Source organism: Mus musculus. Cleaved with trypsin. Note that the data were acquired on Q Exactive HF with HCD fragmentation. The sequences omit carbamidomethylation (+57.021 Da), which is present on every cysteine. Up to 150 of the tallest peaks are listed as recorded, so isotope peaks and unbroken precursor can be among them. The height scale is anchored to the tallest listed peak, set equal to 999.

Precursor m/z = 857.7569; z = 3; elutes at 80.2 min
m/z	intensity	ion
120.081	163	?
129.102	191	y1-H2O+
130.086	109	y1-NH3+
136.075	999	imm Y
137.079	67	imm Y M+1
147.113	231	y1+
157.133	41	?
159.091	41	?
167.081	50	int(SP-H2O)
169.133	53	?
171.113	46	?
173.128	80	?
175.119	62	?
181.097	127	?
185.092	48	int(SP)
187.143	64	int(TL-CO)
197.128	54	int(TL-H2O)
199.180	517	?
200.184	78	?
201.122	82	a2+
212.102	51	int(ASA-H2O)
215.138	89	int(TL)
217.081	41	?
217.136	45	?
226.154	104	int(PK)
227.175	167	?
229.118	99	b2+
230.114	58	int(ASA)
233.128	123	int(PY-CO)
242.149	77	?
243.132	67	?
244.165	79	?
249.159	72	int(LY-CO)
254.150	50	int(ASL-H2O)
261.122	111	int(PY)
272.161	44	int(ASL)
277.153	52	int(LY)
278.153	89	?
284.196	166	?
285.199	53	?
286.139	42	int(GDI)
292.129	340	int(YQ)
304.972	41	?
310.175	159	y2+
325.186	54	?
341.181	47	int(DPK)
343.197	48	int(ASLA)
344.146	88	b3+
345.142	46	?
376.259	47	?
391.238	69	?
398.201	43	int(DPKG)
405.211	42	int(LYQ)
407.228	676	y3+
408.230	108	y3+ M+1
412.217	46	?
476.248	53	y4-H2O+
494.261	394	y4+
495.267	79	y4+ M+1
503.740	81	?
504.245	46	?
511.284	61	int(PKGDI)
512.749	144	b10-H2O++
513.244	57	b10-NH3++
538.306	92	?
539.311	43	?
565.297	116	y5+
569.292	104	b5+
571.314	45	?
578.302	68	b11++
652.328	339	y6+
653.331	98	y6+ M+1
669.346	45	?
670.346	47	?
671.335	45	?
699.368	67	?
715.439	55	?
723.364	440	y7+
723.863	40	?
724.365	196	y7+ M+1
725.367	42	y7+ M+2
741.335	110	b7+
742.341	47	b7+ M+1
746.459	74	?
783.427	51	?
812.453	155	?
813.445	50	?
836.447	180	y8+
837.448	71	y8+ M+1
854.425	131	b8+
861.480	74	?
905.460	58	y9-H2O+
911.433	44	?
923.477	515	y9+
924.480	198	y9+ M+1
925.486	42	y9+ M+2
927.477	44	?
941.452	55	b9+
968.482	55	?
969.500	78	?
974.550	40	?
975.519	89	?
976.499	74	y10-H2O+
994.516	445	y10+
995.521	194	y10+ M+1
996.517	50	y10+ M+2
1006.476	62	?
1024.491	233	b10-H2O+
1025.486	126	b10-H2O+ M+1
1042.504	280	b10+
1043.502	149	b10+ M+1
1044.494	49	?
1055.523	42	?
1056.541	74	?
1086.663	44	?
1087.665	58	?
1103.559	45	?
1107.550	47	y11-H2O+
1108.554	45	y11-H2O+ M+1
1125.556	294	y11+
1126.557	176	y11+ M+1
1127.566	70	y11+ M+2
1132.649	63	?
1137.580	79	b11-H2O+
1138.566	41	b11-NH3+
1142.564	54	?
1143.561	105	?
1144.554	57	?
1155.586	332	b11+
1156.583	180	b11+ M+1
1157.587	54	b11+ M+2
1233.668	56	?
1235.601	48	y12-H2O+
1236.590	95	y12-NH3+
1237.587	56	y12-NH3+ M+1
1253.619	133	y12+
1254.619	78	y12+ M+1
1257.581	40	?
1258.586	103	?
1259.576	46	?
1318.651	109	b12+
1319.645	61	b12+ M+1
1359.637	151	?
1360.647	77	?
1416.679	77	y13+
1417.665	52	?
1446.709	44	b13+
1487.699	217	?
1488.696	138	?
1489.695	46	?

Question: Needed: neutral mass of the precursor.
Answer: Using (m/z − 1.00728) × 3, the mass is 2570.249 Da.

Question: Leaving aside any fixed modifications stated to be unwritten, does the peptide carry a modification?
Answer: No, none to report.

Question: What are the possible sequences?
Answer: IDDPKGDISTLYQMASLASASPYK
Certainty: very strong